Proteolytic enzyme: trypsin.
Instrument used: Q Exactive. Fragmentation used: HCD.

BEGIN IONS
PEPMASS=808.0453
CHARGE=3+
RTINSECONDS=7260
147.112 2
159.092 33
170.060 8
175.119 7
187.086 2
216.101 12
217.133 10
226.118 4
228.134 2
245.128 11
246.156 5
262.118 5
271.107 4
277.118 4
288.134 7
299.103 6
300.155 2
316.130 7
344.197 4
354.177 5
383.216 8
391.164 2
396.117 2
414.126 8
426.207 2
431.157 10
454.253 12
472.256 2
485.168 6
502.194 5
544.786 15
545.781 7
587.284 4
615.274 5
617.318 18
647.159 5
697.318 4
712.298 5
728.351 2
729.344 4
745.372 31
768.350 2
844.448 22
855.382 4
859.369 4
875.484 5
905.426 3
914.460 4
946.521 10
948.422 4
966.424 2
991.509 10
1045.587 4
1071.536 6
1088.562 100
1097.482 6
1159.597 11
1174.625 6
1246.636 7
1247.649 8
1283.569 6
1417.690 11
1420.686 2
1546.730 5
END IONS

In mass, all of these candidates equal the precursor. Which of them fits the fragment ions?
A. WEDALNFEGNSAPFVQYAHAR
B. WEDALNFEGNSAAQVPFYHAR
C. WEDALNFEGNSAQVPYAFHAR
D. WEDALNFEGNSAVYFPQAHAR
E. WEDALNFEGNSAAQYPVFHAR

A.

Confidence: firm
Matched peaks:
y1+ 175.12
y2+ 246.16
y3+ 383.22
y4+ 454.25
y5+ 617.32
y6+ 745.37
y7+ 844.45
y8+ 991.51
y9+ 1088.56
y9++ 544.79
y10+ 1159.60
y11+ 1246.64
y13+ 1417.69
y14+ 1546.73
b2+ 316.13
b3+ 431.16
b4+ 502.19
b5+ 615.27
y6-NH3+ 728.35
y9-NH3+ 1071.54
b6-NH3+ 712.30
b7-NH3+ 859.37
a2+ 288.13
a5+ 587.28
int. PF-CO 217.13
int. LN 228.13
int. PF 245.13
int. NF 262.12
int. FE 277.12
int. DAL 300.16
int. PFV 344.20
int. NFE 391.16
int. PFVQ 472.26
immonium W 159.09
y11+ isotope 1247.65